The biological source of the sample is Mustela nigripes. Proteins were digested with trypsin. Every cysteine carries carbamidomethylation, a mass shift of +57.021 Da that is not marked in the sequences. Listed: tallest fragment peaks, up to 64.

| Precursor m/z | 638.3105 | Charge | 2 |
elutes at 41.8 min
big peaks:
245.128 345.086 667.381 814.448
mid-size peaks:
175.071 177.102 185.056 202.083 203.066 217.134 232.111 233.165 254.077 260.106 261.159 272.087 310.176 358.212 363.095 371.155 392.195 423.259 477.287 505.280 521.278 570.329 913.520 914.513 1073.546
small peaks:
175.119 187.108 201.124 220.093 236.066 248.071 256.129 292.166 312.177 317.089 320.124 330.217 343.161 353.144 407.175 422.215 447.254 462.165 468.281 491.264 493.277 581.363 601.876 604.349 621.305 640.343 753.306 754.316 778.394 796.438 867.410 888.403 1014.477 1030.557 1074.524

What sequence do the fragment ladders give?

The precursor sits at m/z 638.3105 with charge 2+, so the neutral mass is 1274.606 Da.

y ladder, read from the C-terminal end, beginning with water plus a proton (19.018):
y2 310.176: +291.158 = a gap consistent with K + Y
y3 423.259: +113.083 = L/I
y4 570.329: +147.070 = F
y5 667.381: +97.052 = P
y6 814.448: +147.067 = F
y7 913.520: +99.072 = V
y8 1073.546: +160.026 = C(+57.02)
Interval from the last y ion to the full peptide (MH+): 202.07 = a gap consistent with A + M, or D + S

b ladder as read from the N-terminus, with a proton (1.007) as the base:
b2 203.066: +202.059 = a gap consistent with A + M, or D + S
b3 363.095: +160.029 = C(+57.02)
b4 462.165: +99.070 = V

Sequence with mass gaps: (202.059 Da)CVFPFL(291.158 Da). Leu and Ile weigh the same, so both are written L.

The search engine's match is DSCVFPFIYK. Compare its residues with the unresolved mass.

The gap of 202.059 is DS, calculated 202.059.
The gap of 291.158 is YK, calculated 291.158.
Whole peptide: calculated 1274.601 Da, measured 1274.606.

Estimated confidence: 99%
Fragment annotation: 175.071 = a2; 185.056 = b2-H2O; 203.066 = b2; 217.134 = int. FP-CO; 232.111 = int. CV-CO; 233.165 = int. FI-CO; 245.128 = int. FP; 248.071 = int. SC; 260.106 = int. CV; 261.159 = int. FI; 292.166 = y2-H2O; 310.176 = y2; 345.086 = b3-H2O; 358.212 = int. PFI; 363.095 = b3; 392.195 = int. FPF; 407.175 = int. CVF; 423.259 = y3; 462.165 = b4; 491.264 = int. VFPF; 505.280 = int. FPFI; 521.278 = int. PFIY; 570.329 = y4; 667.381 = y5; 814.448 = y6; 913.520 = y7; 1073.546 = y8